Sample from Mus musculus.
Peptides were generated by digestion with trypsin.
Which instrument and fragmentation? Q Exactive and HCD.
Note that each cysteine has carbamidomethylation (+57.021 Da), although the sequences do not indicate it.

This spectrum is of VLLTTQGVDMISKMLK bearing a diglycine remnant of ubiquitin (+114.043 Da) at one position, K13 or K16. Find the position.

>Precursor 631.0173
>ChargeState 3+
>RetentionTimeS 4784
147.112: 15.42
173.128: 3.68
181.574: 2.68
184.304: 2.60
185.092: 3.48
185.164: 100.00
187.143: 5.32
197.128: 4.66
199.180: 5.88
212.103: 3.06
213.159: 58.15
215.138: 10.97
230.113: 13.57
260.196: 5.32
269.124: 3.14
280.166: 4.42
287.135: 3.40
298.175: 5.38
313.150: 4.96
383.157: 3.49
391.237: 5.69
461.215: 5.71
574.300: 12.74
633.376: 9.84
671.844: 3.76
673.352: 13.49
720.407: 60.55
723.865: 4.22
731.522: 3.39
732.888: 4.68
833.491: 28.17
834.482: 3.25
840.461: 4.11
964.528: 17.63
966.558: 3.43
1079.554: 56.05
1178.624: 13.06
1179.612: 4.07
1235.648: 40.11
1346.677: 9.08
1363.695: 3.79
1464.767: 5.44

The modification is assigned to K13: VLLTTQGVDMISK(gg)MLK. ion(s): y1 at 147.112, y2 at 260.196 and y3 at 391.237 | fits: K13 | does not fit: K16.

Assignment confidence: 0.99
Matched peaks: 147.112 -> y1; 185.164 -> a2; 187.143 -> int LT-CO; 197.128 -> int LT-H2O; 212.103 -> int TQ-H2O; 213.159 -> b2; 215.138 -> int LT; 230.113 -> int TQ; 260.196 -> y2; 269.124 -> int TQG-H2O; 287.135 -> int TQG; 391.237 -> y3; 461.215 -> int SK(gg)M; 574.300 -> int MISK(gg); 633.376 -> y4; 673.352 -> y11-H2O²⁺; 720.407 -> y5; 723.865 -> y12-H2O²⁺; 732.888 -> y12²⁺; 833.491 -> y6; 964.528 -> y7; 1079.554 -> y8; 1178.624 -> y9; 1235.648 -> y10; 1346.677 -> y11-NH3; 1363.695 -> y11; 1464.767 -> y12